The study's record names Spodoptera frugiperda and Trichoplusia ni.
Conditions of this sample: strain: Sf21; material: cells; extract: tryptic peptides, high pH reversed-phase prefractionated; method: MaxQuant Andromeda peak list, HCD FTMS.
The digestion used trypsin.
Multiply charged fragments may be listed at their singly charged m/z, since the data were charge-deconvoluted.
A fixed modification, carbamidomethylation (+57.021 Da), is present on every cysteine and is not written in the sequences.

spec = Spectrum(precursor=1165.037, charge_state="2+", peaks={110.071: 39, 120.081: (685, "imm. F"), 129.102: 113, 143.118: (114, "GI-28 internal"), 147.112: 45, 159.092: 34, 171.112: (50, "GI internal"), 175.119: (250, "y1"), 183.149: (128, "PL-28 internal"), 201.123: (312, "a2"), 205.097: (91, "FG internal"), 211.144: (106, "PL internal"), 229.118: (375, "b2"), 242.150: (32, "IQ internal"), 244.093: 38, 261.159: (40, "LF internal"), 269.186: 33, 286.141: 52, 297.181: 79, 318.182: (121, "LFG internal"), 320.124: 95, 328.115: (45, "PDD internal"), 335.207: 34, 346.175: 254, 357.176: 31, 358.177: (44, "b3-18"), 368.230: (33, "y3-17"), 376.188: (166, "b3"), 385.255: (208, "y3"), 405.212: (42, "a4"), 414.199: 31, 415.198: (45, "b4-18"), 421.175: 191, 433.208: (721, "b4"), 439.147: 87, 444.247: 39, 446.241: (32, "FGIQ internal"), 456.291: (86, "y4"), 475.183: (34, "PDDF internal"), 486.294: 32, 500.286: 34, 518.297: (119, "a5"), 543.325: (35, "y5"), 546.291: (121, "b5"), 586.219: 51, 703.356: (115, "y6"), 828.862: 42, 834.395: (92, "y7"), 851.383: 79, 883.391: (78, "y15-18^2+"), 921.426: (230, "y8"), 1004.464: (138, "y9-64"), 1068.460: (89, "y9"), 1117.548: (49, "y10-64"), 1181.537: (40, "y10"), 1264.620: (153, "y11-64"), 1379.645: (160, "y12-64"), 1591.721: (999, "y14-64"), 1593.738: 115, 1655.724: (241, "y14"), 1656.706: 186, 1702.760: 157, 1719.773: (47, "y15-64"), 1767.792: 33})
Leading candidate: DLFGIQPDDFLM[Oxidation]SMCSAPLR
Conf.: 99%
PTMs: oxidation on M12; Monoisotopic mass: 2328.0589 Da; Matched intensity: 77%; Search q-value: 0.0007